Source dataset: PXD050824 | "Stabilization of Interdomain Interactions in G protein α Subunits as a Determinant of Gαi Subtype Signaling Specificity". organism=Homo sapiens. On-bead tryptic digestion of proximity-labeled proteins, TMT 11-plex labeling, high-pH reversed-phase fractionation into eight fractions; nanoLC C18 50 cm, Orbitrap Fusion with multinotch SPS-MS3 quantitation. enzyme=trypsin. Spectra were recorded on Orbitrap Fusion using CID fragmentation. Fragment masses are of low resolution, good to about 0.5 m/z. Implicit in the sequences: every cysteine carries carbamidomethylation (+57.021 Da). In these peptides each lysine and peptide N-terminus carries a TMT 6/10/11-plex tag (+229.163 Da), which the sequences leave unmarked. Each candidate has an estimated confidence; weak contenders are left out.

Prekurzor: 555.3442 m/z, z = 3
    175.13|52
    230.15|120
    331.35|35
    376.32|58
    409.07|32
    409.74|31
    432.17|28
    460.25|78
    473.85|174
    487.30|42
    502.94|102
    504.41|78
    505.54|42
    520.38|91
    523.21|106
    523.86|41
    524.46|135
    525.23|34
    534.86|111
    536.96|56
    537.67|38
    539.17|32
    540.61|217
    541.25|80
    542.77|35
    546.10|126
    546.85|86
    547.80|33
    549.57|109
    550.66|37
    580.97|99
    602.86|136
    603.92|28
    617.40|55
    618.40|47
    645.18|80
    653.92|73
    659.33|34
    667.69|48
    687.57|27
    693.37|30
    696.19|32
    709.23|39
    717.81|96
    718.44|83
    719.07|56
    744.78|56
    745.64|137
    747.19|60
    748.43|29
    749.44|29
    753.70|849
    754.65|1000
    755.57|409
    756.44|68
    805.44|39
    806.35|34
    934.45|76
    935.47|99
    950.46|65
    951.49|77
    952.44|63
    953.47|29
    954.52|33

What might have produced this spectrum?
TEKETIQK, 99%

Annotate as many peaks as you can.
b1 331.35, y1 376.32, a2 432.17, b2 460.25, b4++ 473.85, y2 504.41, b5++ 524.46, precursor-H2O+++ 549.57, b6++ 580.97, y6++ 602.86, y3 617.40, y4 718.44